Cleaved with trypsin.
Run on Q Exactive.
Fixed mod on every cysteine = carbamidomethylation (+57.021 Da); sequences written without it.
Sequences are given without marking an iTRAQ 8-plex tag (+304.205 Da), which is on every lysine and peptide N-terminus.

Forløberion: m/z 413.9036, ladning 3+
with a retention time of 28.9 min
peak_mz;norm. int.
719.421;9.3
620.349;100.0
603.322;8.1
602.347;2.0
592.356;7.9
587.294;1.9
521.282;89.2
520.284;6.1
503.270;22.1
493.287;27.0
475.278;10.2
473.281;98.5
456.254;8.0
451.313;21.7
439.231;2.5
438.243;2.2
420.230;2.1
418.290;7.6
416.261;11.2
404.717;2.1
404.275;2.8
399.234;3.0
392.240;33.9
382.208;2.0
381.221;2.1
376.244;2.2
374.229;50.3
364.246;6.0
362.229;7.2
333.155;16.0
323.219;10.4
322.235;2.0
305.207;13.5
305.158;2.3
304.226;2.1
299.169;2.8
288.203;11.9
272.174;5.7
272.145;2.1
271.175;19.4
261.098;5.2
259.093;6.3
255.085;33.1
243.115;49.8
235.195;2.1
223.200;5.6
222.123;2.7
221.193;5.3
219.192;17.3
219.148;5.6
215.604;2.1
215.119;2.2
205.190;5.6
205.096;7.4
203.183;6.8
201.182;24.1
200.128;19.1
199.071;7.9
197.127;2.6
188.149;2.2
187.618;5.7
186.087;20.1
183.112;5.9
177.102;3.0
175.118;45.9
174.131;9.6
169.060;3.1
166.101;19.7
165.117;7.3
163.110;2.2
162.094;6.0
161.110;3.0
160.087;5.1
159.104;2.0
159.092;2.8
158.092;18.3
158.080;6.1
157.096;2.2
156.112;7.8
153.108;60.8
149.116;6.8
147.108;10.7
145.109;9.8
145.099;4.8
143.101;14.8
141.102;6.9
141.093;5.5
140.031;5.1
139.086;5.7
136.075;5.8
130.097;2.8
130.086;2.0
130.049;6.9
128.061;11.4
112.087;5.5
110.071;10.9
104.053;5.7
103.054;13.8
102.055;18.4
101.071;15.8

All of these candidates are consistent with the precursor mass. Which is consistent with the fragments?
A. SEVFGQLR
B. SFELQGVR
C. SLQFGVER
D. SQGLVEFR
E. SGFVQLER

A, sequence SEVFGQLR.

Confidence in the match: confident, 99%
Interpreted peaks:
immonium Q 101.071
immonium E 102.055
immonium R-NH3 112.087
y1-NH3 158.092
y1 175.118
FG-CO internal 177.102
GQ internal 186.087
FG internal 205.096
y2-NH3 271.175
y2 288.203
GQL internal 299.169
FGQ internal 333.155
a1 364.246
b1 392.240
y3-NH3 399.234
y3 416.261
y4-NH3 456.254
y4 473.281
a2 493.287
b2-H2O 503.270
b2 521.282
a3 592.356
b3-H2O 602.347
y5-NH3 603.322
b3 620.349
y6 719.421